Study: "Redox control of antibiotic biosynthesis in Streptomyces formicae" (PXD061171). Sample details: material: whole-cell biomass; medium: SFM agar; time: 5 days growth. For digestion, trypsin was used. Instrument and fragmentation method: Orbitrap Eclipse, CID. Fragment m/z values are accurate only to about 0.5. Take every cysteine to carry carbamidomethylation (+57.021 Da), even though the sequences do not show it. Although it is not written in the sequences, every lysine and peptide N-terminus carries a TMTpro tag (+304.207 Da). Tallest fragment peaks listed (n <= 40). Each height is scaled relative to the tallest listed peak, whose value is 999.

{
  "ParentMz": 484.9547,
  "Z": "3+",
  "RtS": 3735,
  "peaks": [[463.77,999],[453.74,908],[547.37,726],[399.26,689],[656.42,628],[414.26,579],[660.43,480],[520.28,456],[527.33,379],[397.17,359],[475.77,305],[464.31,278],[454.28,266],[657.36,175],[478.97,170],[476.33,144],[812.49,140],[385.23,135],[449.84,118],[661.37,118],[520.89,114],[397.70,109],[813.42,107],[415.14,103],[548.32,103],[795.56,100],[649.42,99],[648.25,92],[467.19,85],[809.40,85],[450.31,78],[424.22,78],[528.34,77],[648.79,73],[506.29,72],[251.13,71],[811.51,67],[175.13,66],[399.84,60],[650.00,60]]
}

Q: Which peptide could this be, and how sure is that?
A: LEIHELPAAR [99%]

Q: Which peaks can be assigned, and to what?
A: y1 at 175.13, y7²⁺ at 397.17, b4²⁺ at 399.26, y4 at 414.26, y4+i at 415.14, y8²⁺ at 453.74, b5²⁺ at 463.77, precursor-H2O³⁺ at 478.97, b6²⁺ at 520.28, y5 at 527.33, y5+i at 528.34, b2 at 547.37, b2+i at 548.32, y6 at 656.42, y6+i at 657.36, b3 at 660.43, b3+i at 661.37

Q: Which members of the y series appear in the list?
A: y1, y4, y5, y6, y7 and y8.

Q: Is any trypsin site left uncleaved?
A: No site was missed.

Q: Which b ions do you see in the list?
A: b2, b3, b4, b5 and b6.